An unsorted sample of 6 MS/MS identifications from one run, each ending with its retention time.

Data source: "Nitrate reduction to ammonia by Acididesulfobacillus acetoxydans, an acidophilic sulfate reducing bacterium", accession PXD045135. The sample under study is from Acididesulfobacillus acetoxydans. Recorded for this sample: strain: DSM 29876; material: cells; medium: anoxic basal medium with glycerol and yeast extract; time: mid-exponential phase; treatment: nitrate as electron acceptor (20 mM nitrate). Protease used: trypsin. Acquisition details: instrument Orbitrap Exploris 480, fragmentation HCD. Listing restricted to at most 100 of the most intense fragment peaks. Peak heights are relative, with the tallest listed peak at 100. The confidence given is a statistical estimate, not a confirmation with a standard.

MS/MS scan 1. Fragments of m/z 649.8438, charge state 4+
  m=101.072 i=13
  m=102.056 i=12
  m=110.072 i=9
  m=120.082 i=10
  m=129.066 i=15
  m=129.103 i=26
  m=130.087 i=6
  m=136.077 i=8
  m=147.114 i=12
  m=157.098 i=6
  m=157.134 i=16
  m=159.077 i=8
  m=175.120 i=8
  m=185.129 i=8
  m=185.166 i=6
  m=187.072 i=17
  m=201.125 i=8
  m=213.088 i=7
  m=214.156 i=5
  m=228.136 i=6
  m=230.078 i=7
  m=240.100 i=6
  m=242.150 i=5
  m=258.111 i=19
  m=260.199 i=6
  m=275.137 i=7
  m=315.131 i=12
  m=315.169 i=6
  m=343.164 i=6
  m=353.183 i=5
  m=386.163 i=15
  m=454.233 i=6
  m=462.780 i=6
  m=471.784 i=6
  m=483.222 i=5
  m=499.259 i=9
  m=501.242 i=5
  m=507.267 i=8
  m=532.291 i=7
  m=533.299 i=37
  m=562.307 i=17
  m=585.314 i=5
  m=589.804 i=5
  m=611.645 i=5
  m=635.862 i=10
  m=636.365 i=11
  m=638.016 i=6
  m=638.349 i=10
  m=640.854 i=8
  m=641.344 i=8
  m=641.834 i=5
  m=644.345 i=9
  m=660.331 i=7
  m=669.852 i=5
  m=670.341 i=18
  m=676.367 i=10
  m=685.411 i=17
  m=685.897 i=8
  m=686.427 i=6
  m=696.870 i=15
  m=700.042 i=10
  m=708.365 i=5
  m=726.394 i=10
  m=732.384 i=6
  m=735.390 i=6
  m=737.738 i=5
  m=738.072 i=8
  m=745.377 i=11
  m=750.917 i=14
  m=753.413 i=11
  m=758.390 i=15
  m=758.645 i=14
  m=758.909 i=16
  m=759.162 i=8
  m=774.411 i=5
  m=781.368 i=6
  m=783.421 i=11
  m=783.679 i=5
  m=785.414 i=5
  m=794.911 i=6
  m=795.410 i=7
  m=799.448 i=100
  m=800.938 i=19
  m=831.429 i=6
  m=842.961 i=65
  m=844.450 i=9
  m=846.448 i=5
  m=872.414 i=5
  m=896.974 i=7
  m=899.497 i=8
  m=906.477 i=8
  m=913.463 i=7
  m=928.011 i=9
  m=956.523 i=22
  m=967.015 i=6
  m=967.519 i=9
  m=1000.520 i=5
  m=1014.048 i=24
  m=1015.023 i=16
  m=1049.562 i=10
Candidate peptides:
#1 AGEQLADGGLSPMVGRDEKGPTAVLK [confident, 99%]
Matched peaks:
| m/z | ion |
|---|---|
| 101.07 | a2 |
| 102.06 | Imm-E |
| 129.07 | b2 |
| 129.10 | y1-H2O |
| 130.09 | y1-NH3 |
| 147.11 | y1 |
| 157.10 | internal VG |
| 157.13 | internal LA-CO |
| 159.08 | internal GE-CO |
| 185.13 | internal LA |
| 187.07 | internal GE |
| 201.13 | internal LS |
| 214.16 | internal QL-CO |
| 228.14 | internal GGL |
| 230.08 | internal DGG |
| 240.10 | b3-H2O |
| 242.15 | internal QL |
| 258.11 | b3 |
| 260.20 | y2 |
| 315.13 | internal GEQ |
| 315.17 | internal EKG |
| 343.16 | internal DGGL |
| 386.16 | b4 |
| 462.78 | y9-H2O^2 |
| 471.78 | y9^2 |
| 499.26 | b5 |
| 533.30 | y15^3 |
| 562.31 | y16^3 |
| 635.86 | y12^2 |
| 636.37 | y12^2 isotope |
| 638.02 | y19^3 |
| 638.35 | y19^3 isotope |
| 676.37 | y20^3 |
| 685.41 | y7 |
| 700.04 | y21^3 |
| 737.74 | y22^3 |
| 738.07 | y22^3 isotope |
| 750.92 | y14^2 |
| 799.45 | y15^2 |
| 842.96 | y16^2 |
| 899.50 | y17^2 |
| 928.01 | y18^2 |
| 956.52 | y19^2 |
| 1014.05 | y20^2 |
| 1049.56 | y21^2 |
Recorded at 22.8 min

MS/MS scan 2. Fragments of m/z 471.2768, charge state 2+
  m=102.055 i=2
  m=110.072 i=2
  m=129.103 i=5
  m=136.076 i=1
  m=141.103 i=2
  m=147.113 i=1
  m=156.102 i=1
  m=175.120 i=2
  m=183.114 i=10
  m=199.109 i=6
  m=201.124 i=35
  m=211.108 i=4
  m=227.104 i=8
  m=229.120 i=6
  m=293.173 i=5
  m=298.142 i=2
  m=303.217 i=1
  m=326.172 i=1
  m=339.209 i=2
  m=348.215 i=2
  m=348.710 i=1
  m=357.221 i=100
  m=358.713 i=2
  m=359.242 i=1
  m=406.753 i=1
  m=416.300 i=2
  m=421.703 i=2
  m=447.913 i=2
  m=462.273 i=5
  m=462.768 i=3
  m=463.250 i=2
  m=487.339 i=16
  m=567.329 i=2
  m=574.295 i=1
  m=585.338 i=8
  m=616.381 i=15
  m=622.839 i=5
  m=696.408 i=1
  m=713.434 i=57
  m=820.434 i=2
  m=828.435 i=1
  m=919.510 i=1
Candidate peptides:
#1 DLPDVVRK [probable, 90%]
Matched peaks:
| m/z | ion |
|---|---|
| 129.10 | y1-H2O |
| 147.11 | y1 |
| 201.12 | a2 |
| 211.11 | b2-H2O |
| 229.12 | b2 |
| 303.22 | y2 |
| 326.17 | b3 |
| 348.22 | y6-H2O^2 |
| 348.71 | y6-NH3^2 |
| 357.22 | y6^2 |
| 462.27 | p-H2O^2 |
| 462.77 | p-NH3^2 |
| 567.33 | internal PDVVR |
| 616.38 | y5 |
| 696.41 | y6-NH3 |
| 713.43 | y6 |
Recorded at 8.4 min

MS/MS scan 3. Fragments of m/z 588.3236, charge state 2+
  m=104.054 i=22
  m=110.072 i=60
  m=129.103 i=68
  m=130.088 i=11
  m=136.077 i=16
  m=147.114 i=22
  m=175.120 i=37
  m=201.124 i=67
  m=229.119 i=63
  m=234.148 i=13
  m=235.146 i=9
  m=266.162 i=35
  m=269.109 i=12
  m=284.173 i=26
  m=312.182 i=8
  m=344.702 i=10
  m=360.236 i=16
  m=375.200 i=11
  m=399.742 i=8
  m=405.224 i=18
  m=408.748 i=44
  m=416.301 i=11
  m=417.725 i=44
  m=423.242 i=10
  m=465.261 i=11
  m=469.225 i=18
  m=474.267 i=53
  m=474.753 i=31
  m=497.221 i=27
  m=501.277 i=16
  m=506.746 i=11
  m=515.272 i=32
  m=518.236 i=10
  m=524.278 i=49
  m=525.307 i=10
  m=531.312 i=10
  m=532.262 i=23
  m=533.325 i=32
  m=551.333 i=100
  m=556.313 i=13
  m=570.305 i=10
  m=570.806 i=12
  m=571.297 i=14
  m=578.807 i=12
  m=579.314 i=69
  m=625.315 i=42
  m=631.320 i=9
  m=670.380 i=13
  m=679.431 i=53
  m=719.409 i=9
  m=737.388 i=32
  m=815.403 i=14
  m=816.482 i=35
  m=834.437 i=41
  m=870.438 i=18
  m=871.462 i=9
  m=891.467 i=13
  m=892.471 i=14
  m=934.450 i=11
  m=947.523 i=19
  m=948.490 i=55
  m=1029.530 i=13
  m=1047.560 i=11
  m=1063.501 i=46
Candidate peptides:
#1 DLMHKPGLHK [confident, 99%]
Matched peaks:
| m/z | ion |
|---|---|
| 104.05 | Imm-M |
| 110.07 | Imm-H |
| 129.10 | y1-H2O |
| 130.09 | y1-NH3 |
| 147.11 | y1 |
| 201.12 | a2 |
| 229.12 | b2 |
| 266.16 | y2-H2O |
| 269.11 | internal MH |
| 284.17 | y2 |
| 405.22 | internal PGLH |
| 408.75 | y7^2 |
| 469.23 | a4 |
| 474.27 | y8^2 |
| 497.22 | b4 |
| 515.27 | b9^2 |
| 551.33 | y5 |
| 579.31 | p-H2O^2 |
| 625.32 | b5 |
| 679.43 | y6 |
| 816.48 | y7 |
| 892.47 | b8 |
| 947.52 | y8 |
| 1029.53 | b9 |
Recorded at 7.5 min

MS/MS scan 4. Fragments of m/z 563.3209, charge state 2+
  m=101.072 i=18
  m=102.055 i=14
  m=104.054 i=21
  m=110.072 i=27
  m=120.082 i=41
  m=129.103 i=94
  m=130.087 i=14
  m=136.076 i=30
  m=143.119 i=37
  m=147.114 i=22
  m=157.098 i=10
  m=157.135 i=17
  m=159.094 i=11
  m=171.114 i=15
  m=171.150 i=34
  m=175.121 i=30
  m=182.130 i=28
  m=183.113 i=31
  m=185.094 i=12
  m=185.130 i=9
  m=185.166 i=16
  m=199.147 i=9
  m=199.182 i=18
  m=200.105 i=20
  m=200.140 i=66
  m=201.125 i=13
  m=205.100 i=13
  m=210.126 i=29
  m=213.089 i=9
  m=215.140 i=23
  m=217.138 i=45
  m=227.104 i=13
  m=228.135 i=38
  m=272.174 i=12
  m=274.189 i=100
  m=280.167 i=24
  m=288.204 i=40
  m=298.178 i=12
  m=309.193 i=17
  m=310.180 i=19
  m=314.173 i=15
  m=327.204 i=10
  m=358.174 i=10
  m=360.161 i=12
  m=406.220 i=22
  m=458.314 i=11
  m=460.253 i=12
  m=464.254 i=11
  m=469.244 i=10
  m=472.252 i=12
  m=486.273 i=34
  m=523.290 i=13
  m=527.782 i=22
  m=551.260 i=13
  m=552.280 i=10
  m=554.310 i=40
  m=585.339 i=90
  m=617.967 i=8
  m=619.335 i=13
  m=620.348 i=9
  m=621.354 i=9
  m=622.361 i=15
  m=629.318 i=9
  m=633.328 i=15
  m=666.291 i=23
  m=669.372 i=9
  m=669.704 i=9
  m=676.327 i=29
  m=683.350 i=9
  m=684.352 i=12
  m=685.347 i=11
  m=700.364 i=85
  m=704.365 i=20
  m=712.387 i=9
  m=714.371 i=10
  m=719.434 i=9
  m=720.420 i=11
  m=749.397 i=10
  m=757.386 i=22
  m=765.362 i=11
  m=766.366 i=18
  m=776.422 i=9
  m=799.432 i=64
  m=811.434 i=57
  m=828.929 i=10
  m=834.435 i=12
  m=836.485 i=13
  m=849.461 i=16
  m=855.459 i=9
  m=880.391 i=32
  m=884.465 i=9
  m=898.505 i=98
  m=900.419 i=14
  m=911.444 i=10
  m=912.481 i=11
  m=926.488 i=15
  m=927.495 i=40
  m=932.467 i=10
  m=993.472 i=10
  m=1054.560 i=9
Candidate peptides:
#1 QVVVDVPDVR [confident, 99%]
Matched peaks:
| m/z | ion |
|---|---|
| 101.07 | a1 |
| 175.12 | y1 |
| 200.14 | a2 |
| 210.13 | b2-H2O |
| 228.14 | b2 |
| 274.19 | y2 |
| 309.19 | b3-H2O |
| 310.18 | b3-NH3 |
| 314.17 | internal VVD |
| 327.20 | b3 |
| 469.24 | y4-NH3 |
| 486.27 | y4 |
| 523.29 | b5-H2O |
| 554.31 | p-H2O^2 |
| 585.34 | y5 |
| 622.36 | b6-H2O |
| 683.35 | y6-NH3 |
| 700.36 | y6 |
| 799.43 | y7 |
| 834.44 | b8-H2O |
| 898.51 | y8 |
Recorded at 21.6 min

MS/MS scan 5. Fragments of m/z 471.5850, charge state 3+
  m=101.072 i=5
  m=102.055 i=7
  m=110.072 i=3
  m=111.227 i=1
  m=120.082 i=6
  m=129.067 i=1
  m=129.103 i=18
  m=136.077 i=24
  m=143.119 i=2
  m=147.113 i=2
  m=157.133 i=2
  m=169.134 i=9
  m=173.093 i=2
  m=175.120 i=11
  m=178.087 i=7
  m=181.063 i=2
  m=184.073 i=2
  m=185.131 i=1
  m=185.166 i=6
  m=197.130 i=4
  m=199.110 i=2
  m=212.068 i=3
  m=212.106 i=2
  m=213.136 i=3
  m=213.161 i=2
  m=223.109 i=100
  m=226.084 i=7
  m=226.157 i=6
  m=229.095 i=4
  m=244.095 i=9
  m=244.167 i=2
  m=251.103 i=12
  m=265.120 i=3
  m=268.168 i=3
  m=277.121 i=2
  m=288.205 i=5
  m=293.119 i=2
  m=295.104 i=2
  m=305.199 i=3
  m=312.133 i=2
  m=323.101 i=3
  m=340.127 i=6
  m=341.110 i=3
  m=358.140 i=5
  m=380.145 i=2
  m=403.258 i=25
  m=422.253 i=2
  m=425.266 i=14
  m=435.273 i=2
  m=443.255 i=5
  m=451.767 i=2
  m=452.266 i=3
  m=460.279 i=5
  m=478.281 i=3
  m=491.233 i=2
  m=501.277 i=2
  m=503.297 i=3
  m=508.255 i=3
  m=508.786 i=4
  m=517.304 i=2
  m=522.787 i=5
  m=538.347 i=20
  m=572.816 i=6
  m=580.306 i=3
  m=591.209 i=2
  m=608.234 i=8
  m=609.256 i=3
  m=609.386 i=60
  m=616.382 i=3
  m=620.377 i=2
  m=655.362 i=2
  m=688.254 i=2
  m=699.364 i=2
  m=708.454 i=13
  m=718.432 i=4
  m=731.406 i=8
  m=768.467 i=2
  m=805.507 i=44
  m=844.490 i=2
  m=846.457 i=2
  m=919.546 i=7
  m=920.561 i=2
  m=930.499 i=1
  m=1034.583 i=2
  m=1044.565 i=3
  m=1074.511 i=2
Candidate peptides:
#1 SYENNPVALHLR [confident, 99%]
Matched peaks:
| m/z | ion |
|---|---|
| 102.06 | Imm-E |
| 110.07 | Imm-H |
| 136.08 | Imm-Y |
| 157.13 | internal AL-CO |
| 169.13 | internal PV-CO |
| 175.12 | y1 |
| 185.13 | internal AL |
| 197.13 | internal PV |
| 212.11 | internal NP |
| 213.14 | y3^2 |
| 223.11 | a2 |
| 226.08 | internal EN-H2O |
| 229.10 | internal NN |
| 244.10 | internal EN |
| 251.10 | b2 |
| 268.17 | internal PVA |
| 288.21 | y2 |
| 305.20 | y5^2 |
| 340.13 | internal ENN-H2O |
| 358.14 | internal ENN |
| 380.15 | b3 |
| 403.26 | y7^2 |
| 425.27 | y3 |
| 435.27 | internal ALHL |
| 451.77 | y8-NH3^2 |
| 460.28 | y8^2 |
| 508.79 | y9-NH3^2 |
| 517.30 | y9^2 |
| 538.35 | y4 |
| 572.82 | y10-H2O^2 |
| 591.21 | b5-NH3 |
| 608.23 | b5 |
| 609.39 | y5 |
| 688.25 | b6-NH3 |
| 708.45 | y6 |
| 805.51 | y7 |
| 919.55 | y8 |
Recorded at 18.8 min

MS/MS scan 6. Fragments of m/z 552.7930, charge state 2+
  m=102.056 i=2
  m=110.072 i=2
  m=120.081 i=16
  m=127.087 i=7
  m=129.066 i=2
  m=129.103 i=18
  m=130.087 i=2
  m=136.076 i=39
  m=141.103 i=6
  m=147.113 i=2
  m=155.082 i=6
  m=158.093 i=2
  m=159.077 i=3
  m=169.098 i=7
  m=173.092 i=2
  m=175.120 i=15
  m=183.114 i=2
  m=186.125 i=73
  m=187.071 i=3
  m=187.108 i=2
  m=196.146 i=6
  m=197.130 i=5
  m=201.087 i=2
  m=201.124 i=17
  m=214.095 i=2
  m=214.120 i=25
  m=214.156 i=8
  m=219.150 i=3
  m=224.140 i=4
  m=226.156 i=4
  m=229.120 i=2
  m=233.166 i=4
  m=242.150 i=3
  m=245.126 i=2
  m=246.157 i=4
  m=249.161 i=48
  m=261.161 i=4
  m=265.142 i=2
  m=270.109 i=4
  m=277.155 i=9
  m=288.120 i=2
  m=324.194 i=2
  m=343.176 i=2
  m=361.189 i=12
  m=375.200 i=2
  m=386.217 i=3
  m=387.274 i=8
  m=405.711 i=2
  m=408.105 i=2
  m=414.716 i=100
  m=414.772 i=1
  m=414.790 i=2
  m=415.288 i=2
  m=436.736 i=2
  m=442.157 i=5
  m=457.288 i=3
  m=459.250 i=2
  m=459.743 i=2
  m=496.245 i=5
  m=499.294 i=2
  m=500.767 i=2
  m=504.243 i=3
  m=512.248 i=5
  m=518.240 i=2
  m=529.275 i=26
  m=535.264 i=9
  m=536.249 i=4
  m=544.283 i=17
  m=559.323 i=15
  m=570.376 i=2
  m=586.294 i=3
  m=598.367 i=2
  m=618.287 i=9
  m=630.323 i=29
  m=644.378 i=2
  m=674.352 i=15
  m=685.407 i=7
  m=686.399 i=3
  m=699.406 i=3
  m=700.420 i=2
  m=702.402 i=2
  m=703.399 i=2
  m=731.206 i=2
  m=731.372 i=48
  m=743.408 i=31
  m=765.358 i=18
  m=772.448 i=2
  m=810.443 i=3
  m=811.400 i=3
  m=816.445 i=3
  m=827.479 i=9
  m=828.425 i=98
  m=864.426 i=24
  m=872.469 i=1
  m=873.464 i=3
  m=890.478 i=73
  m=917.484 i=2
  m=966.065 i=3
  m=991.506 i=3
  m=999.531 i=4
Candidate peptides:
#1 IYPGDGDLVR [confident, 99%]
Matched peaks:
| m/z | ion |
|---|---|
| 127.09 | internal PG-CO |
| 136.08 | Imm-Y |
| 155.08 | internal PG |
| 158.09 | y1-NH3 |
| 175.12 | y1 |
| 201.12 | internal DL-CO |
| 229.12 | internal DL |
| 249.16 | a2 |
| 270.11 | internal PGD |
| 277.16 | b2 |
| 387.27 | y3 |
| 405.71 | y8-H2O^2 |
| 414.72 | y8^2 |
| 442.16 | internal PGDGD |
| 496.25 | y9^2 |
| 544.28 | p-NH3^2 |
| 559.32 | y5 |
| 674.35 | y6 |
| 731.37 | y7 |
| 811.40 | y8-NH3 |
| 828.43 | y8 |
Apparently also in the isolation window: QIVFNEEAR (2+), giving b2 242.15, y2 246.16, y3 375.20, y4 504.24, y5 618.29, y6 765.36, y7 864.43
Recorded at 18.6 min